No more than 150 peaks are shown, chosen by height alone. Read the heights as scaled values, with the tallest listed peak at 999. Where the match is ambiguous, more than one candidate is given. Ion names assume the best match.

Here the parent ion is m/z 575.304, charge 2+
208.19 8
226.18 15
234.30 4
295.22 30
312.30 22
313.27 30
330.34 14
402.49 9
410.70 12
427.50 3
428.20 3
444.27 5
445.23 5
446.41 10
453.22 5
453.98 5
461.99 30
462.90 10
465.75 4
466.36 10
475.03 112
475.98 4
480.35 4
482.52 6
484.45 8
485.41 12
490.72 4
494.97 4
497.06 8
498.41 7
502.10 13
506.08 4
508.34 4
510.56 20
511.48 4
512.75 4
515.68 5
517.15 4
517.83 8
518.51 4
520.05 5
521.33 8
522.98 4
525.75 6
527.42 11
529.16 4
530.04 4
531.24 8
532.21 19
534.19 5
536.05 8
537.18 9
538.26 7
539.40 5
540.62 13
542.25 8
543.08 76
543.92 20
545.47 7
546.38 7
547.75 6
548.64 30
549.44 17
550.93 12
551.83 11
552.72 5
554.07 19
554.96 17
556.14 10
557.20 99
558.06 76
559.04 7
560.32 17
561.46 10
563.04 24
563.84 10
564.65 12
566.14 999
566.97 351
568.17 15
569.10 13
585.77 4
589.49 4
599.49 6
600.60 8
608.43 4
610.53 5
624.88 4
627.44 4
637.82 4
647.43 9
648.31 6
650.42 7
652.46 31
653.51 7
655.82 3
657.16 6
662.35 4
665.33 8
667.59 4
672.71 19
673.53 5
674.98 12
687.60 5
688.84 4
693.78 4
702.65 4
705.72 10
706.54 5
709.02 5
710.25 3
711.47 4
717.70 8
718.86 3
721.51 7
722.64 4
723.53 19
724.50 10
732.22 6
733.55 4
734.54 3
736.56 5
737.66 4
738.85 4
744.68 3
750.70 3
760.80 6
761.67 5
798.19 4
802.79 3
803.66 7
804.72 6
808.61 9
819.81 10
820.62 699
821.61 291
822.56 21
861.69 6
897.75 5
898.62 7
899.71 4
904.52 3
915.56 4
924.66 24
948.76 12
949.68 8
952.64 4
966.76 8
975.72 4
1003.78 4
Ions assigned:
- y(5), 652.46
- y(7) +PA, 820.62
- y(8)++ +K, 475.03
- b(3)-H2O, 312.30
- b(3)-NH3, 313.27
- precursor-H2O++, 566.14
- y(5) isotope, 653.51
- y(7) isotope, 821.61
Interpretation: SNKPASYLNR
Confidence: very likely
Alternatives: none close
Formula: C49H80N16O16
Cleavages seen: 3 of 9
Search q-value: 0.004
Protein match: Ribosomal eL28/Mak16 domain-containing protein (SELMODRAFT_164298, D8QNB0)
Species: Selaginella moellendorffii
Neutral mass: 1148.593 Da

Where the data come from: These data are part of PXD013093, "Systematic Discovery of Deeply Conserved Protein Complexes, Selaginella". The origin of the sample is Selaginella moellendorffii. Sample details: run type: fraction series; material: green tissue; extract: native protein extract, size exclusion chromatography; fraction: SEC fraction 06. Digest: trypsin. Source instrument: Orbitrap Fusion Lumos. MS2 resolution: low (0.5 m/z tolerance).